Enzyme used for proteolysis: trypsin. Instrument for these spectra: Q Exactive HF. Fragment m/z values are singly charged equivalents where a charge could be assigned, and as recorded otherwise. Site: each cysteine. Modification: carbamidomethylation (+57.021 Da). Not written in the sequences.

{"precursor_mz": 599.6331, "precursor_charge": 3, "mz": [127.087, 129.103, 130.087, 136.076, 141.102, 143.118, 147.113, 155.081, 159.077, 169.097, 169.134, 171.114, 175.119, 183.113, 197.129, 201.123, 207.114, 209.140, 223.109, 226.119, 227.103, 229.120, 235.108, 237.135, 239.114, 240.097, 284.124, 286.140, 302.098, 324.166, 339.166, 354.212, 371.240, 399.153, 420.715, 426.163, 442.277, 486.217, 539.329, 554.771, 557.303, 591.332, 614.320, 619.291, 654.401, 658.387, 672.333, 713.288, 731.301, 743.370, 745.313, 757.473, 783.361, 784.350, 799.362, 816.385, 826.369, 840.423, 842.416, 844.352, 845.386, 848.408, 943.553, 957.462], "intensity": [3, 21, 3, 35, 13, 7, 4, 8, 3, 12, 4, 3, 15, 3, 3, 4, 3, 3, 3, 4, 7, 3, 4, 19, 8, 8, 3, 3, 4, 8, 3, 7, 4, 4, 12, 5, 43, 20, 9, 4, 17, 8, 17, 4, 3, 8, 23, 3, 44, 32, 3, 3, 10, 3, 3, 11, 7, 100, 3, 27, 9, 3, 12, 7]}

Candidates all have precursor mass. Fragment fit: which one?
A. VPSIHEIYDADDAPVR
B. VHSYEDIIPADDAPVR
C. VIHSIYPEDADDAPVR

The peptide is VHSYEDIIPADDAPVR (B).

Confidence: 99%
Assigned peaks: 840.423 [y8+], 731.301 [b6+], 442.277 [y4+], 136.076 [immonium Y], 743.370 [y7+], 672.333 [y6+], 237.135 [b2+], 557.303 [y5+], 175.119 [y1+], 141.102 [int(PA-CO)], 169.097 [int(PA)], 420.715 [y8++], 324.166 [b3+], 826.369 [b7-H2O+], 354.212 [y3-NH3+], 957.462 [b8+], 371.240 [y3+], 399.153 [int(PADD)], 169.134 [int(PV-CO)], 302.098 [int(ADD)], 201.123 [int(DI-CO)], 209.140 [a2+], 229.120 [int(DI)], 197.129 [int(PV)], 713.288 [b6-H2O+], 284.124 [int(PAD)]